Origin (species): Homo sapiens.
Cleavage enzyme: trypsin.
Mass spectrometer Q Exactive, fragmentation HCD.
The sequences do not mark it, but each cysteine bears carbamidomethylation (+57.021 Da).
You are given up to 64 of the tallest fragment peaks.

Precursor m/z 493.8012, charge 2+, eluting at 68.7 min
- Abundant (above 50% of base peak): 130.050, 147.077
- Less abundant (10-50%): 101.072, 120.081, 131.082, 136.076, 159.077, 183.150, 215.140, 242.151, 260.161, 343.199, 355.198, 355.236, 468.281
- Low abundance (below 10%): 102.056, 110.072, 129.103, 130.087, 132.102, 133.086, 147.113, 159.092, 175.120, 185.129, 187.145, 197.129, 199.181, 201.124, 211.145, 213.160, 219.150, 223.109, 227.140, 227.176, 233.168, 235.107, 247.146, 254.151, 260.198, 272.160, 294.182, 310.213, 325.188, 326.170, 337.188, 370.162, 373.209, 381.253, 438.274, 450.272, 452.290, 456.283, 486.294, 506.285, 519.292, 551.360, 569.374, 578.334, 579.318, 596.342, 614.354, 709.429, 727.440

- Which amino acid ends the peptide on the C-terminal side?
  It is glutamine (Q).

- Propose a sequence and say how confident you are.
    SALTIQLIQ (99%)

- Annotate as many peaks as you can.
  - y_1, 147.077
- y_2, 260.161
- b_2, 159.077
- b_3, 272.160
- b_4, 373.209
- b_5, 486.294
- b_6, 614.354
- b_7, 727.440
- y_1-NH3, 130.050
- y_2-H2O, 242.151
- y_3-H2O, 355.236
- b_3-H2O, 254.151
- b_4-H2O, 355.198
- b_5-H2O, 468.281
- b_6-H2O, 596.342
- b_7-H2O, 709.429
- a_2, 131.082
- int AL, 185.129
- int LT-CO, 187.145
- int LT-H2O, 197.129
- int LI-CO, 199.181
- int LT, 215.140
- int LI, 227.176
- int TIQ-H2O, 325.188
- int TIQ, 343.199
- int LTIQ, 456.283
- immonium Q, 101.072

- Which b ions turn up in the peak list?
  b2, b3, b4, b5, b6 and b7.

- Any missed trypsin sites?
  No missed sites.

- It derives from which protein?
  GTPase HRas (HRAS, P01112), residues 17 to 25; the same sequence is also encoded elsewhere (other genes: 2).

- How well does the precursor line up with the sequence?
  By calculation the m/z is 493.7977, which means an error of +7.1 ppm.